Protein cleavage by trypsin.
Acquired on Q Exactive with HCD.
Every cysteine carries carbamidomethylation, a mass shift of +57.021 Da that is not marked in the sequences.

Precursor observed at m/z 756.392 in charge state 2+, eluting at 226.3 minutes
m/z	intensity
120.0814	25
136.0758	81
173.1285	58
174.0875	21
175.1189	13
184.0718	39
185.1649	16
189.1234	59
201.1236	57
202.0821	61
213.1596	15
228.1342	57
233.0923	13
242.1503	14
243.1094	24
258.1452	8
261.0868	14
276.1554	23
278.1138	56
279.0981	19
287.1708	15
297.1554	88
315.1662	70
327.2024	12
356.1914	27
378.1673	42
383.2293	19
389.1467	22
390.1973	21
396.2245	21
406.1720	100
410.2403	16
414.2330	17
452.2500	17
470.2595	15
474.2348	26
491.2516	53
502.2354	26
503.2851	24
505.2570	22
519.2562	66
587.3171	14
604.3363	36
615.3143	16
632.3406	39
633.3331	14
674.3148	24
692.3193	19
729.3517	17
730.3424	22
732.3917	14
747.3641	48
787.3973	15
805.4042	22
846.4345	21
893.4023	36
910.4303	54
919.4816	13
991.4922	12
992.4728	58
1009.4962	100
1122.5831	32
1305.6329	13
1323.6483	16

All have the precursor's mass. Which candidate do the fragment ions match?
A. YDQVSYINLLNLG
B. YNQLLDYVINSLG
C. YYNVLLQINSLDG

Answer: B
The b and y ions that match come to 3 for A, 13 for B and 0 for C.

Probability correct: 99%
Fragment ions: 189.1234 is y2 +LG; 276.1554 is y3 +S; 390.1973 is y4 +N; 503.2851 is y5 +I; 278.1138 is b2 +YN; 406.1720 is b3 +Q; 519.2562 is b4 +L; 632.3406 is b5 +L; 747.3641 is b6 +D; 910.4303 is b7 +Y; 1009.4962 is b8 +V; 1122.5831 is b9 +I; 1323.6483 is b11 +NS; 258.1452 is y3-H2O; 261.0868 is b2-NH3; 389.1467 is b3-NH3; 615.3143 is b5-NH3; 729.3517 is b6-H2O; 730.3424 is b6-NH3; 893.4023 is b7-NH3; 991.4922 is b8-H2O; 992.4728 is b8-NH3; 173.1285 is SL-CO internal; 174.0875 is NS-CO internal; 184.0718 is NS-H2O internal; 185.1649 is VI-CO internal; 201.1236 is SL internal; 202.0821 is NS internal; 213.1596 is VI internal; 228.1342 is IN internal; 242.1503 is QL internal; 243.1094 is NQ internal; 279.0981 is DY internal; 297.1554 is INS-H2O internal; 315.1662 is INS internal; 327.2024 is VIN internal; 356.1914 is NQL internal; 378.1673 is DYV internal; 414.2330 is VINS internal; 470.2595 is QLLD internal; 491.2516 is LDYV internal; 136.0758 is Imm-Y